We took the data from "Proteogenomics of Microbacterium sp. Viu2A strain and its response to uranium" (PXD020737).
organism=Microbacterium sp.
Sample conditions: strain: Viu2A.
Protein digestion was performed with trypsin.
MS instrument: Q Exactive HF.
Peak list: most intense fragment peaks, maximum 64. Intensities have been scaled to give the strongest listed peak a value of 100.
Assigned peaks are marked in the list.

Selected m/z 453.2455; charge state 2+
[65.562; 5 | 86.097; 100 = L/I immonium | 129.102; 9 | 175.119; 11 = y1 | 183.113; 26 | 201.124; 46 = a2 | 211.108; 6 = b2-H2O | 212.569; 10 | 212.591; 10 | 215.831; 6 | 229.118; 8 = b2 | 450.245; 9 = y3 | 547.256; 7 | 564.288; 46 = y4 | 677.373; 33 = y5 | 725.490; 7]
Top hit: EVINFQR - confident
PTMs: none
Theoretical neutral mass: 904.4767 Da
Share of listed intensity explained: 76%
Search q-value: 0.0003
Source protein: Magnesium and cobalt transport protein CorA (NMQ05_00795, A0ACD4B5Y4)
Protein positions: 192-198
Observed mass: 904.476 Da
Order not fixed by the main ion series: E1-V2, F5-Q6